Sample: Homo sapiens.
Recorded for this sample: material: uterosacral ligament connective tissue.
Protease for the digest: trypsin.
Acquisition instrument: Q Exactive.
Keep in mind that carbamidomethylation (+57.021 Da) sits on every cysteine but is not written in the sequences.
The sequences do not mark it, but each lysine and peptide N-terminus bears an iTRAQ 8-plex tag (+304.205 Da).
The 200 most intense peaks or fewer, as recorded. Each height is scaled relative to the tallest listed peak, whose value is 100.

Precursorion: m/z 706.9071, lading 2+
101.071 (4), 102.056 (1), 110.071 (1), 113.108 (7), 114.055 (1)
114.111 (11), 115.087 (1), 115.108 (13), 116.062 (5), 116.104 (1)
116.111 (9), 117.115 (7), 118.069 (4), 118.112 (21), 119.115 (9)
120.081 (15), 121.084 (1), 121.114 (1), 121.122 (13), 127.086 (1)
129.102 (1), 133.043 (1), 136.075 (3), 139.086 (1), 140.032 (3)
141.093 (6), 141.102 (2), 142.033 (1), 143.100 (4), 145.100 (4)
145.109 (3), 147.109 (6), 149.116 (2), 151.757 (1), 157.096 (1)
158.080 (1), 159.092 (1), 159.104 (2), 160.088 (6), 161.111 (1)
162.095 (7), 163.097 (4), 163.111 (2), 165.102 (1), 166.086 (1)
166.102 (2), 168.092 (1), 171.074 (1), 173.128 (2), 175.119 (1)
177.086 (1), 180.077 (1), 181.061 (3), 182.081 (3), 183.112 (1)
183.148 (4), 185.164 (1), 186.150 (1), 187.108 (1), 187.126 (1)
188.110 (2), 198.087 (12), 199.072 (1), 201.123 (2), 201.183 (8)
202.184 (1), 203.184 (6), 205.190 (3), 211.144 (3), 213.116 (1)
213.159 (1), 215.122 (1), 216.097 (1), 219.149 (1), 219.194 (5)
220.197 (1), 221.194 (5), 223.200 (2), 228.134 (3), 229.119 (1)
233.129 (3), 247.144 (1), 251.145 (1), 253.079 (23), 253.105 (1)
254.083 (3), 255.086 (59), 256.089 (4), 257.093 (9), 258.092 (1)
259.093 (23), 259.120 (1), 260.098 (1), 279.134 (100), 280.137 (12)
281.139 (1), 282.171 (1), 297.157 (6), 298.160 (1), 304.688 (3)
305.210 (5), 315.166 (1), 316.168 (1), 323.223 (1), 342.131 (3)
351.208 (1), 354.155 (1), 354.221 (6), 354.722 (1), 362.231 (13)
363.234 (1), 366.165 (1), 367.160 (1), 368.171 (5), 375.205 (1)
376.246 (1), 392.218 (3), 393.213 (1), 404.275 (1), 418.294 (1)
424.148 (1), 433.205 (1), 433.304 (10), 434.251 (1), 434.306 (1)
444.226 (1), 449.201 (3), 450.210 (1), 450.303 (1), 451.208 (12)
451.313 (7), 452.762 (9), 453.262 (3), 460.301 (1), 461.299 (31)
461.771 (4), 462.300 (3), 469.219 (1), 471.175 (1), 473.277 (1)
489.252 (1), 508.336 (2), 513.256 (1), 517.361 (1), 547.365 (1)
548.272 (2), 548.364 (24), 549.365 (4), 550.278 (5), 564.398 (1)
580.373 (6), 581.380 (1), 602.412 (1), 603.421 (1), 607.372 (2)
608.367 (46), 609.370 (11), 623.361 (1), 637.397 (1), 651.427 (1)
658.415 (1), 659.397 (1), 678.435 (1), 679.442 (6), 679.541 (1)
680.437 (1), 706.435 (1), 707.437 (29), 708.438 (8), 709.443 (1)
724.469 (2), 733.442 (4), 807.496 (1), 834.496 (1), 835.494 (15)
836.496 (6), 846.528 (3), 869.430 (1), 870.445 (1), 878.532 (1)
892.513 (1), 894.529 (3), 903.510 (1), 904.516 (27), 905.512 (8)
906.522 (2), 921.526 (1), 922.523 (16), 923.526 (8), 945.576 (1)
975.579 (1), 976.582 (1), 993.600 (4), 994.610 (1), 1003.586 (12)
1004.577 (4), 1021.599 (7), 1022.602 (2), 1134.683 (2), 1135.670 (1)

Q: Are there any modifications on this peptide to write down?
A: No, nothing to report.

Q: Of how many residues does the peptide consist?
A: Residue count: 10.

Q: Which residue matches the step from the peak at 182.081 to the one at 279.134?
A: The step is 97.053; proline (P) has residue mass 97.053 and matches it.

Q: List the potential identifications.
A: {"GVFVQSVLPY": 0.99}

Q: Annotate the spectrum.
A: y1 at 182.08; y2 at 279.13; y3 at 392.22; b1 at 362.23; b2 at 461.30; b3 at 608.37; b5 at 835.49; b6 at 922.52; b7 at 1021.60; b8 at 1134.68; y4-H2O at 473.28; b6-H2O at 904.52; b7-H2O at 1003.59; b7-NH3 at 1004.58; a2 at 433.30; a3 at 580.37; a5 at 807.50; a6 at 894.53; a7 at 993.60; int LP-CO at 183.15; int VL-CO at 185.16; int SV at 187.11; int QS-H2O at 198.09; int LP at 211.14; int VL at 213.16; int QS at 216.10; int VF-CO at 219.15; int VQ at 228.13; int VF at 247.14; int VQS-H2O at 297.16; int VQS at 315.17; immonium Q at 101.07; immonium Y at 136.08; intact tag at 305.21; tag reporter at 113.11; tag reporter at 114.11; tag reporter at 115.11; tag reporter at 116.10; tag reporter at 116.11; tag reporter at 117.12; tag reporter at 118.11; tag reporter at 119.12; tag reporter at 121.11; tag reporter at 121.12; y2 13C at 280.14; y2 13C2 at 281.14; int VQS-H2O 13C at 298.16; b1 13C at 363.23; a2 13C at 434.31; b2 13C at 462.30; a3 13C at 581.38; b3 13C at 609.37; b5 13C at 836.50; b6-H2O 13C at 905.51; b6-H2O 13C2 at 906.52; b6 13C at 923.53; a7 13C at 994.61; b7 13C at 1022.60